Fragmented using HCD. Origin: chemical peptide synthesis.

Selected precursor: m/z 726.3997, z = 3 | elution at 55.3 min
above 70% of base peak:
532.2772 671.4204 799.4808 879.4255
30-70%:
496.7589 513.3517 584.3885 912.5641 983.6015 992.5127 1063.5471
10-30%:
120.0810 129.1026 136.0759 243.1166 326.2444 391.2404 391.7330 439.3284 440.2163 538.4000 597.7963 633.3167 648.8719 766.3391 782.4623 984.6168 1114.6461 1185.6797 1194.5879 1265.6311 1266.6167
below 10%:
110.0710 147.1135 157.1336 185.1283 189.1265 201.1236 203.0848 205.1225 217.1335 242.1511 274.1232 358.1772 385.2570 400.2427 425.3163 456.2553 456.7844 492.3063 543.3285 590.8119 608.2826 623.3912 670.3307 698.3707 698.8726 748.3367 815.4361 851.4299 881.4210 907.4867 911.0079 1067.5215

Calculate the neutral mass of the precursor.
A neutral mass of 2176.177 Da follows from (m/z − 1.00728) × 3.

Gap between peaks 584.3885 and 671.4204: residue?
Delta = 87.0319; match: serine (S) (residue mass 87.0320).

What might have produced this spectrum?
* PPYSYSALIAMAIQSAPLRK	very strong

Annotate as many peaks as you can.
{"y(7)+": 799.4808, "y(6)+": 671.4204, "b(8)+": 879.4255, "b(10)+": 1063.5471, "y(8)+": 912.5641, "y(4)+": 513.3517, "b(9)+": 992.5127, "y(9)+": 983.6015, "y(5)+": 584.3885, "b(7)+": 766.3391, "y(10)+": 1114.6461, "y(7)-NH3++": 391.7330, "y(11)+": 1185.6797, "b(12)+": 1265.6311, "y(1)-H2O+": 129.1026, "y(7)-H2O++": 391.2404, "imm(Y)": 136.0759, "b(11)+": 1194.5879, "y(8)++": 456.7844, "y(9)++": 492.3063, "int(IQ)": 242.1511, "int(AL-CO)": 157.1336, "int(AMA)": 274.1232, "y(7)++": 400.2427, "y(1)+": 147.1135, "b(3)+": 358.1772, "int(AM)": 203.0848, "a(8)+": 851.4299, "int(AL)": 185.1283, "b(7)-H2O+": 748.3367}

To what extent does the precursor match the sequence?
The m/z calculates to 726.3978, so the error is +2.7 ppm.

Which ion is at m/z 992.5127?
m/z: 992.5127 | Ion: b(9)+ | Description: the first 9 residues (PPYSYSALI), charge 1+

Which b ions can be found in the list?
b3, b7, b8, b9, b10, b11 and b12.